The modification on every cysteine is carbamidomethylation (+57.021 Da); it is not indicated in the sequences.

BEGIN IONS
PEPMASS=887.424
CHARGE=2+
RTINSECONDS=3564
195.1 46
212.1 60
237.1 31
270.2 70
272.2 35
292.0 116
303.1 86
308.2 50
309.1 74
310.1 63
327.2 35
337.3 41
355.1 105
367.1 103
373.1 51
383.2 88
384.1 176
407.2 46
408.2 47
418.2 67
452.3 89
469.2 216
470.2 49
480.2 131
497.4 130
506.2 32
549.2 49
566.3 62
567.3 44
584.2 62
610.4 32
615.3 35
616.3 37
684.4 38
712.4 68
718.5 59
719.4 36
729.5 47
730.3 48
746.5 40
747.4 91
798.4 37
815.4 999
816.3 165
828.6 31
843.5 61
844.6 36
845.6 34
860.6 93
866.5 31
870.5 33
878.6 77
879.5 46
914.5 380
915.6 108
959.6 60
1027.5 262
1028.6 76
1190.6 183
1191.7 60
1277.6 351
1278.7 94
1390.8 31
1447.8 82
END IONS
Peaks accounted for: 303.1 y3, 418.2 y4, 815.4 y8, 408.2 y8++, 914.5 y9, 1027.5 y10, 1190.6 y11, 1277.6 y12, 1390.8 y13, 1447.8 y14, 212.1 b2, 327.2 b3, 384.1 b4, 497.4 b5, 584.2 b6, 747.4 b7, 860.6 b8, 959.6 b9, 798.4 y8-NH3, 195.1 b2-NH3, 309.1 b3-H2O, 367.1 b4-NH3, 480.2 b5-NH3, 566.3 b6-H2O, 729.5 b7-H2O, 730.3 b7-NH3, 843.5 b8-NH3, 469.2 a5, 878.6 parent-H2O++, 816.3 y8 isotope, 844.6 b8-NH3 isotope, 915.6 y9 isotope, 1191.7 y11 isotope, 1278.7 y12 isotope
Matches: {"NPDGISYIVPANDDAGR": "99%"}
Elemental formula: C75H116N22O28 | Explained intensity: 75% | Bonds covered: 10 of 16 | Species: Methylorubrum extorquens | Cleavage: one end was not made by the enzyme | Order taken from the database: N1-P2, P10-D13, A15-R17

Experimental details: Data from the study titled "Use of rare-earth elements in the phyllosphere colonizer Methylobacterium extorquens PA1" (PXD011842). Taxonomy: Methylorubrum extorquens PA1. Conditions of this sample: strain: PA1; material: bacterial cells. Proteolytic enzyme: trypsin. Instrument = Orbitrap Fusion; fragmentation = HCD. MS2 resolution: low (0.5 m/z tolerance).